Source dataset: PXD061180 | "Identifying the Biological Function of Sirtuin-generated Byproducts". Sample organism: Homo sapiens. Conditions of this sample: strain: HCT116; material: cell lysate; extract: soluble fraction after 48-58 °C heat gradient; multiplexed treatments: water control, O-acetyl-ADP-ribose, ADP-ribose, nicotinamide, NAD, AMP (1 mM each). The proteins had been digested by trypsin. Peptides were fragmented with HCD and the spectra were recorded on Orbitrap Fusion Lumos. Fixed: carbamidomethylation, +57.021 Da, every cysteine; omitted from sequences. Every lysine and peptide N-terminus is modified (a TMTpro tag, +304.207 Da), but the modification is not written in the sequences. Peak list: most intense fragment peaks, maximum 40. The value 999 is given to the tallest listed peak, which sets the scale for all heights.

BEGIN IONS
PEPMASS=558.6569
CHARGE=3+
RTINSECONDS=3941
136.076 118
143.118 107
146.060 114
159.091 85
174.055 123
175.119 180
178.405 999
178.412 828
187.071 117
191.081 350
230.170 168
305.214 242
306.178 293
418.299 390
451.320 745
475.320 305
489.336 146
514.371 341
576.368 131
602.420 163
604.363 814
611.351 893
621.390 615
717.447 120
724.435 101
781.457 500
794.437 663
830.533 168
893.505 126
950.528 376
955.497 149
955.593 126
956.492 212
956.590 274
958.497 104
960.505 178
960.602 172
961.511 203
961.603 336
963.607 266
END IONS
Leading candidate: LGEW(kyn)VGLCK
Confidence: good
Lower-ranked matches: -
Molecular formula: C63[13C]14H126N14[15N]4O20S
Calculated mass: 1672.9468 Da
Share of listed intensity explained: 47%
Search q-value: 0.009
Protein: Small ribosomal subunit protein eS12 (RPS12, P25398)
Location: 85-93
Order not shown by the fragments: none
Ions assigned:
ion	m/z
y2+	611.35
b3+	604.36
y1+	451.32
b4+	794.44
y4+	781.46
b1+	418.30
b6+	950.53
b2+	475.32
y2++	306.18
whole tag	305.21
a3+	576.37
b5+	893.51
internal-GE	187.07
y3+	724.44
Imm-W	159.09